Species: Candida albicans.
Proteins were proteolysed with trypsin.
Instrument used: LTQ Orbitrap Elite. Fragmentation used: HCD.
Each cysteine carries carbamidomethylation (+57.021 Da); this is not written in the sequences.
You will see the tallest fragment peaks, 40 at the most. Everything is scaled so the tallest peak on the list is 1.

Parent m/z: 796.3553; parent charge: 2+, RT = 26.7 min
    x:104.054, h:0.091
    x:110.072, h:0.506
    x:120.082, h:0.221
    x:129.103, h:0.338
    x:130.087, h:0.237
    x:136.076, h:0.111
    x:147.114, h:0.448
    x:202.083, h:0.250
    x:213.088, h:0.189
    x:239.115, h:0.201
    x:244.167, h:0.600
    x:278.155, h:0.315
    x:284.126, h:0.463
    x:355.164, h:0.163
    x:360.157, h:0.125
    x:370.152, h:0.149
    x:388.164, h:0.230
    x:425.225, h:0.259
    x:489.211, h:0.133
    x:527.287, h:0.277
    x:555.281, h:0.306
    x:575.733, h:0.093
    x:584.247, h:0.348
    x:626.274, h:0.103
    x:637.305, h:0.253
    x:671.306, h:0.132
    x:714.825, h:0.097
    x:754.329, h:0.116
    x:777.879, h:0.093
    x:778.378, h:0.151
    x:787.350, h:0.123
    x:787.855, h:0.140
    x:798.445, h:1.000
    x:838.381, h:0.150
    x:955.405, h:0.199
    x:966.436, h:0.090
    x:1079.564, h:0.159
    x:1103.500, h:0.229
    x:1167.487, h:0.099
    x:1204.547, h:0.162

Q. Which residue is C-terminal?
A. K, that is, lysine.

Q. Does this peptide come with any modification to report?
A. No, there is none to report.

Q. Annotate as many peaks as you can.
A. 104.054 [M immonium]; 110.072 [H immonium]; 120.082 [F immonium]; 129.103 [y1-18]; 130.087 [y1-17]; 136.076 [Y immonium]; 147.114 [y1]; 202.083 [int SN]; 213.088 [int PD]; 239.115 [int HT]; 278.155 [y2]; 360.157 [int PDF]; 370.152 [b3-18]; 388.164 [b3]; 425.225 [y3]; 489.211 [b4]; 575.733 [b10-17^2]; 584.247 [b10^2]; 626.274 [b5]; 637.305 [y5]; 671.306 [y11^2]; 714.825 [y12^2]; 754.329 [b6]; 787.350 [p-18^2]; 787.855 [p-18^2 M+1]; 838.381 [y7]; 955.405 [b8]; 966.436 [y8]; 1103.500 [y9]; 1167.487 [b10]; 1204.547 [y10]

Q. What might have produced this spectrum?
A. YSHTHQSNPDFMK [firm]

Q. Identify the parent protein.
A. Acetolactate synthase (ILV2, A0A1D8PJF9), residues 591 to 603.

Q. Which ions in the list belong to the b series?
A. b3, b4, b5, b6, b8 and b10.

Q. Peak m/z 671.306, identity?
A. Ion y11^2 is the peak at m/z 671.306: the last 11 residues (HTHQSNPDFMK), charge 2+.